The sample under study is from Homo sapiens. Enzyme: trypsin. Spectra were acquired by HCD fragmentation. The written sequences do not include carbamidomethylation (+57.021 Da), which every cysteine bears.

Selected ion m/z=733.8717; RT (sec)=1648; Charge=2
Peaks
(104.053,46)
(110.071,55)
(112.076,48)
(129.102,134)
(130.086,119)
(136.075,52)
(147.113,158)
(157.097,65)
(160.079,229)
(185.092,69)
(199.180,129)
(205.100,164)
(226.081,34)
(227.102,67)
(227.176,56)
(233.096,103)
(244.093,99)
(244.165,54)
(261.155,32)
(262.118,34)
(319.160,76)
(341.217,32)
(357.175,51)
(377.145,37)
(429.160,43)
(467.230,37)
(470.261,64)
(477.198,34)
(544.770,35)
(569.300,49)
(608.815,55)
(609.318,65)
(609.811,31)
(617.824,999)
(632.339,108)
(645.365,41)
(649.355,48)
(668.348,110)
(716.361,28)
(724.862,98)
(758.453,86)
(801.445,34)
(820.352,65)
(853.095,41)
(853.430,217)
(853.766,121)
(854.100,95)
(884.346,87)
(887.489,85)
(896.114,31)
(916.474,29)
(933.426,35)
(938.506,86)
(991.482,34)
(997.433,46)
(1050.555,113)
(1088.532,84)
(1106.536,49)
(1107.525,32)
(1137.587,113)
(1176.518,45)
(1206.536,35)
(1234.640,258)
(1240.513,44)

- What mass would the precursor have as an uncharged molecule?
  Computed: 1465.729 Da. Method: (m/z − 1.00728) × 2.

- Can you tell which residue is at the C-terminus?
  Lysine (K).

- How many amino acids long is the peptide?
  Peptide length = 13 residues.

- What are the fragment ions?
  - 147.113: y1
- 319.160: y3
- 645.365: y6
- 758.453: y7
- 887.489: y8
- 1050.555: y9
- 1137.587: y10
- 569.300: y10++
- 1234.640: y11
- 617.824: y11++
- 668.348: y12++
- 233.096: b2
- 129.102: y1-H2O
- 130.086: y1-NH3
- 608.815: y11-H2O++
- 205.100: a2
- 724.862: precursor-H2O++
- 157.097: int. VG
- 185.092: int. PS
- 477.198: int. PSYE
- 104.053: Imm-M
- 136.075: Imm-Y
- 609.318: y11-H2O++ M+1

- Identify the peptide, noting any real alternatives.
  * MTPSYEIRAVGN[Deamidated]K: high

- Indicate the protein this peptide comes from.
  ATP-dependent RNA helicase A (DHX9, Q08211), residues 17 to 29.

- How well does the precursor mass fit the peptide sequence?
  Calculated m/z: 733.8690; error: +3.6 ppm.

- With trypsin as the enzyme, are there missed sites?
  The number of missed sites is 1: after R8.

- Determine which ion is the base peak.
  Ion: y11++. m/z: 617.824. Corresponds to the last 11 residues (PSYEIRAVGNK), charge 2+.